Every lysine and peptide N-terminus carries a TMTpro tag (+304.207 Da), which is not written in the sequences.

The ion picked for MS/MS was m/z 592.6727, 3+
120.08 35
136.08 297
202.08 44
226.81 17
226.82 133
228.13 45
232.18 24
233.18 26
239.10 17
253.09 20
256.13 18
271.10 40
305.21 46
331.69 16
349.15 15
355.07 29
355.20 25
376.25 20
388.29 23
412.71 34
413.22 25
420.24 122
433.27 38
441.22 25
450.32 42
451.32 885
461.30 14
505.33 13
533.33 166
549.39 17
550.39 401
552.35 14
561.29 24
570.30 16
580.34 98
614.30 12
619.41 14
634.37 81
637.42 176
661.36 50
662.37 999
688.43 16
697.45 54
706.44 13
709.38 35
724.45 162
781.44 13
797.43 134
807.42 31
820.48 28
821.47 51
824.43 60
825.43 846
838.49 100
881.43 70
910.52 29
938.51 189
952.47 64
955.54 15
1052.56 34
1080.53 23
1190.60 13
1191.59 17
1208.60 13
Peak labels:
  451.32 y1
  550.39 y2
  637.42 y3
  724.45 y4
  838.49 y5
  420.24 b1
  533.33 b2
  662.37 b3
  825.43 b4
  938.51 b5
  1052.56 b6
  619.41 y3-H2O
  706.44 y4-H2O
  820.48 y5-H2O
  821.47 y5-NH3
  807.42 b4-H2O
  1208.60 b8-H2O
  505.33 a2
  634.37 a3
  797.43 a4
  910.52 a5
  202.08 NS internal
  228.13 LN internal
  136.08 imm. Y
  305.21 cleaved tag
Putative IDs:
1. DLEYLNSSVK	99%
Calculated monoisotopic mass: 1774.9962 Da | Precursor error: +0.0 ppm | Intensity explained: 80% | Cleavages seen: 9 of 9 | Neutral mass: 1774.996 Da | Residues the ladder does not order: none

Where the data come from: Proteolysis: trypsin. These spectra were measured on Orbitrap Fusion Lumos.